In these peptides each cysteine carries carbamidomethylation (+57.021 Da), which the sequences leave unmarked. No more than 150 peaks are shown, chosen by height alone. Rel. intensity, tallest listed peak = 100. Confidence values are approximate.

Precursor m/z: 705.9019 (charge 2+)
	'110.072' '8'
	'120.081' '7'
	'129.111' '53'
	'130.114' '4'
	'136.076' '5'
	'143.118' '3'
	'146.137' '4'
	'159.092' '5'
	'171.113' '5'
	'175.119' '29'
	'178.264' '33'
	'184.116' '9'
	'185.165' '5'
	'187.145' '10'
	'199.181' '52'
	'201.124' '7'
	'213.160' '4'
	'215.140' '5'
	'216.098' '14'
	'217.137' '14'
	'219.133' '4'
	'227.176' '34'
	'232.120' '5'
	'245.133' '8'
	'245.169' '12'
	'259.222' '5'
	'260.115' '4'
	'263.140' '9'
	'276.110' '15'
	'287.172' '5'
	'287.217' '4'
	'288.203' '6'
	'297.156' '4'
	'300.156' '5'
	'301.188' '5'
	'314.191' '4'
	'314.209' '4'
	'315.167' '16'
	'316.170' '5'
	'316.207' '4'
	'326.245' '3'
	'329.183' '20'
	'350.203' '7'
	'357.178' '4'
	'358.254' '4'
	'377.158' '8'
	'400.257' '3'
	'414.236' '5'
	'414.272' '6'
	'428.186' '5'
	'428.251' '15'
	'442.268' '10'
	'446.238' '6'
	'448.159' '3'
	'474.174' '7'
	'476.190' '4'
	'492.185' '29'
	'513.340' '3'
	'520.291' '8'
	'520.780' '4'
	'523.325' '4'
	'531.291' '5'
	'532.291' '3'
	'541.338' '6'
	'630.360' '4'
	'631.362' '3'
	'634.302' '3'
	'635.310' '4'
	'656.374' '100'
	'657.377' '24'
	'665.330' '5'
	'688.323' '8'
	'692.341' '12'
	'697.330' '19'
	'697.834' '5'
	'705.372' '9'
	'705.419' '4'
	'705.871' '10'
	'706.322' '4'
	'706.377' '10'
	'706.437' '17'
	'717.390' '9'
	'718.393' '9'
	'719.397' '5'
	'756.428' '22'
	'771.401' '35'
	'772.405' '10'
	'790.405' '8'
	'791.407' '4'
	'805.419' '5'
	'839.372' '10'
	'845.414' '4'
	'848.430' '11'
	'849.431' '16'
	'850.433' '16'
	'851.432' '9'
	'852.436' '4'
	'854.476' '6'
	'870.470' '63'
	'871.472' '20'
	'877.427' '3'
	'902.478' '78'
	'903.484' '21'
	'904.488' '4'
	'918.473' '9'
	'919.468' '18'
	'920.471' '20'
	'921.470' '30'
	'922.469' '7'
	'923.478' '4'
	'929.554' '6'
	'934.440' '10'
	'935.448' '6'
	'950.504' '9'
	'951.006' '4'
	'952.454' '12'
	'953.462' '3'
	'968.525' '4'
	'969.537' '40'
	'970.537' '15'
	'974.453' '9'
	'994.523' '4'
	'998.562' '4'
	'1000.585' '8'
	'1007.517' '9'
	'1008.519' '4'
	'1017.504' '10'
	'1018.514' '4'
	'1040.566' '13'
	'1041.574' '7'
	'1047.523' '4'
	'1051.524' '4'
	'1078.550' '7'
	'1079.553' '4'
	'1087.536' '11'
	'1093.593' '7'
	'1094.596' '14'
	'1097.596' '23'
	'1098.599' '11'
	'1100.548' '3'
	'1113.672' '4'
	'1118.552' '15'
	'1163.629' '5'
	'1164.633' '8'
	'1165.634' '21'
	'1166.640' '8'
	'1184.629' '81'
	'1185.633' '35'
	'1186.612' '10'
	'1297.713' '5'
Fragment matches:
| m/z | ion |
|---|---|
| 175.119 | y1 |
| 199.181 | a2 |
| 216.098 | SGA internal |
| 227.176 | b2 |
| 314.209 | b3 |
| 315.167 | SGAV internal |
| 316.170 | SGAV internal isotope |
| 329.183 | LSGA internal |
| 414.272 | a5 |
| 442.268 | b5 |
| 446.238 | y4 |
| 513.340 | a6 |
| 523.325 | b6-18 |
| 541.338 | b6 |
| 656.374 | y6 |
| 657.377 | y6 isotope |
| 771.401 | y7 |
| 772.405 | y7 isotope |
| 870.470 | y8 |
| 871.472 | y8 isotope |
| 969.537 | y9 |
| 970.537 | y9 isotope |
| 1040.566 | y10 |
| 1041.574 | y10 isotope |
| 1097.596 | y11 |
| 1098.599 | y11 isotope |
| 1184.629 | y12 |
| 1185.633 | y12 isotope |
| 1297.713 | y13 |
Leading candidate: ILSGAVVDPIGVDR (prob. 99%)
Calculated monoisotopic mass: 1409.7878 Da | Precursor error: +1.0 ppm | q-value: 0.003 | From protein: Electron transfer flavoprotein-ubiquinone oxidoreductase (etf, Q2KAM3) | Residues: 55-68 | Organism: Rhizobium etli | Precursor neutral mass: 1409.789 Da | Termini: one end was not made by the enzyme | Order not fixed by the main ion series: P9-I10, G11-D13

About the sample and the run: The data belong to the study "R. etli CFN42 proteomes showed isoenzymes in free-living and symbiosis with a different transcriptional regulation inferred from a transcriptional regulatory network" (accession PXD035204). Species sampled: Rhizobium etli CFN 42. Sample details: strain: CFN42; material: free-living cells; setting: free-living culture; time: 6 h growth; medium: minimal medium with ammonium chloride and succinate. Proteins were subjected to digestion with trypsin. Spectra from LTQ, fragmentation method HCD.